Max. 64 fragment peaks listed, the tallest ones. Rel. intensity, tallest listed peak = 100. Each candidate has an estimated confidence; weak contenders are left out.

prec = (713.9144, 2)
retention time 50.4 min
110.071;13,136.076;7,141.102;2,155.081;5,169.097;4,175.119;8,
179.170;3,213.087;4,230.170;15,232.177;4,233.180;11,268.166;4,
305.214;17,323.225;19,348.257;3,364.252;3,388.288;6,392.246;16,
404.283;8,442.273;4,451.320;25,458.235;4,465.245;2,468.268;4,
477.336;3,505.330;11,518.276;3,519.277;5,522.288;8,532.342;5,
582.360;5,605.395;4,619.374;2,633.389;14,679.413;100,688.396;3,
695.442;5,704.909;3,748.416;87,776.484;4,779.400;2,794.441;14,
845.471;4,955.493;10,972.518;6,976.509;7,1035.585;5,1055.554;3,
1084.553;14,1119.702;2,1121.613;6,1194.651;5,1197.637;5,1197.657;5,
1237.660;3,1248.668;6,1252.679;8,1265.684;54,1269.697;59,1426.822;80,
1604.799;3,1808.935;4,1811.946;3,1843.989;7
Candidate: [TMTpro]-SLQDPMK[TMTpro]
Chance of being right: 0.99
Mods: a TMTpro tag on the N-terminus and a TMTpro tag on K7; Formula: C50[13C]14H109N11[15N]4O18S; Matched intensity: 52%; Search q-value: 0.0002; Protein match: Islet cell autoantigen 1 (Ica1, Q63054); Residues: 268-274; Protein's organism: Rattus norvegicus; Neutral mass: 1425.814 Da; Order taken from the database: none
Peaks accounted for: 305.214 is whole tag; 364.252 is a1; 392.246 is b1; 451.320 is y1; 477.336 is a2; 505.330 is b2; 582.360 is y2; 605.395 is a3; 633.389 is b3; 679.413 is y3; 704.909 is parent-H2O^2; 748.416 is b4; 794.441 is y4; 845.471 is b5; 976.509 is b6; 1035.585 is y6; 1426.822 is parent

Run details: Species sampled: Rattus norvegicus. The sample: material: hippocampus; time: aged (70 weeks old at start); tmt mix: ethanol gavage and water gavage rats; fraction: 4. Proteins were digested with trypsin. The peptides were measured on Q Exactive HF.